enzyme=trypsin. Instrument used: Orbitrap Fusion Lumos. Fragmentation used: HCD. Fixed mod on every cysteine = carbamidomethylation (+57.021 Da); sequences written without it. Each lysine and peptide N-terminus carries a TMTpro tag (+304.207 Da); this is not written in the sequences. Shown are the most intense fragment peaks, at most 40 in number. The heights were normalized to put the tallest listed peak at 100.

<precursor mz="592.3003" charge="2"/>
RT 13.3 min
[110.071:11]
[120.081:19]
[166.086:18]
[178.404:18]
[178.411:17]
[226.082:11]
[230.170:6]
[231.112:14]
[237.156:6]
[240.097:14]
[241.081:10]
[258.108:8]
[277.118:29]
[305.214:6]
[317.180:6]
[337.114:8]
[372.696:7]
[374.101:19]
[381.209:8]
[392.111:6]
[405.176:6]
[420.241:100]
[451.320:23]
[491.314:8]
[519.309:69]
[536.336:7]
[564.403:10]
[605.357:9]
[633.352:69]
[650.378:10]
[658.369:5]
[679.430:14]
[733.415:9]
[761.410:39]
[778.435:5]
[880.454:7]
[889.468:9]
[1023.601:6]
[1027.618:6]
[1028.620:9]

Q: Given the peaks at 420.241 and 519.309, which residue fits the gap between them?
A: Delta = 99.068; match: valine (V) (residue mass 99.068).

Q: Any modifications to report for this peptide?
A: No, none.

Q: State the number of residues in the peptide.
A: 7 residues.

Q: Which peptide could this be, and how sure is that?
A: DVNQQEF
Confidence: 99%
Competing matches: -

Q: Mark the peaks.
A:
immonium F	120.081
y1	166.086
internal QE-H2O	240.097
internal QE	258.108
y2-H2O	277.118
whole tag	305.214
y3-H2O	405.176
b1	420.241
a2	491.314
b2	519.309
a3	605.357
b3	633.352
a4	733.415
b4	761.410
b5	889.468

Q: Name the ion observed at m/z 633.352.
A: m/z 633.352 is identified as b3, representing the first 3 residues (DVN), charge 1+.

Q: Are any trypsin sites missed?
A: Count: 0.